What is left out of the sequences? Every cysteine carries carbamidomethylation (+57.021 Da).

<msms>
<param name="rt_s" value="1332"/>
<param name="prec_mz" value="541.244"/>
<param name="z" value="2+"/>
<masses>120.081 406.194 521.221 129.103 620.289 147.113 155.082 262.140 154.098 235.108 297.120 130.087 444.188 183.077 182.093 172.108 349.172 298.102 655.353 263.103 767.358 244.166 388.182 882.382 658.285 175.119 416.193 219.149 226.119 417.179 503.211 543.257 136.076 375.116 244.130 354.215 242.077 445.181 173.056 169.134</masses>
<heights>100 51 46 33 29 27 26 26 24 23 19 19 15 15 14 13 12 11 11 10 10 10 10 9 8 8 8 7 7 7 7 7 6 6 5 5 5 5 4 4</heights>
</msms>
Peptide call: QADFVDGSDK
Conf.: almost certain
Modifications: none
Chemical formula: C45H68N12O19
Calculated monoisotopic mass: 1080.4724 Da
Intensity explained: 80%
Cleavages seen: 8 of 9
Protein match: Methionine--tRNA ligase (metG, B4ESY6)
Location: 586-595
Observed mass: 1080.473 Da
Peak identities: 147.113 = y(1) | 262.140 = y(2) | 349.172 = y(3) | 406.194 = y(4) | 521.221 = y(5) | 620.289 = y(6) | 767.358 = y(7) | 882.382 = y(8) | 129.103 = y(1)-H2O | 130.087 = y(1)-NH3 | 244.130 = y(2)-H2O | 388.182 = y(4)-H2O | 503.211 = y(5)-H2O | 182.093 = b(2)-H2O | 183.077 = b(2)-NH3 | 297.120 = b(3)-H2O | 298.102 = b(3)-NH3 | 444.188 = b(4)-H2O | 543.257 = b(5)-H2O | 658.285 = b(6)-H2O | 172.108 = a(2) | 173.056 = int(DG) | 235.108 = int(DF-CO) | 263.103 = int(DF) | 375.116 = int(DGSD) | 120.081 = immonium F

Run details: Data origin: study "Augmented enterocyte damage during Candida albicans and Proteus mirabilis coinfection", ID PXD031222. Organisms in this study: Candida albicans and Proteus mirabilis HI4320. Sample details: strain: HI4320; medium: KBM cell culture medium; treatment: none (unconditioned medium); time: 5 h. Cleavage enzyme: trypsin. Spectrometer: Q Exactive HF.